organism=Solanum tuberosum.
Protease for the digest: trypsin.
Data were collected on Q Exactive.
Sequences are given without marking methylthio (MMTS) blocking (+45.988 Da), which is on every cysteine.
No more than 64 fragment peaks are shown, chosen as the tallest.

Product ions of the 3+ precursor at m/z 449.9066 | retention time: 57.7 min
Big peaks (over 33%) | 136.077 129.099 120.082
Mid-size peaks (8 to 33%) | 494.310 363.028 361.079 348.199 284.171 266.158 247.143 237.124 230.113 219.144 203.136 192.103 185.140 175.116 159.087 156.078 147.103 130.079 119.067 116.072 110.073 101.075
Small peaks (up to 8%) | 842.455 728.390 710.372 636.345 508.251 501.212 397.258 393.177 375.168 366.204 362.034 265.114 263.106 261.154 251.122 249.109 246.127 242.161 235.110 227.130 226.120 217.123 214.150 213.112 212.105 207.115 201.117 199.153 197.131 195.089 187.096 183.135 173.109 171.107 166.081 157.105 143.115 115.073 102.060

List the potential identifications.
YTQLNSFPLHK (0.99)

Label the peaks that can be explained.
H immonium (110.073), F immonium (120.082), Y immonium (136.077), a2 (237.124), b2 (265.114), y2 (284.171), b3-18 (375.168), b3 (393.177), y3 (397.258), y4 (494.310), y7 (842.455)

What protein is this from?
Pre-mRNA-processing factor 19 (KY290_038520, A0ABQ7TZ99), residues 209 to 219; number of other genes with the same peptide: 1.

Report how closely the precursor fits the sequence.
The theoretical m/z is 449.9067, which gives an error of -0.2 ppm.

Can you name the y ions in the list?
y2, y3, y4 and y7.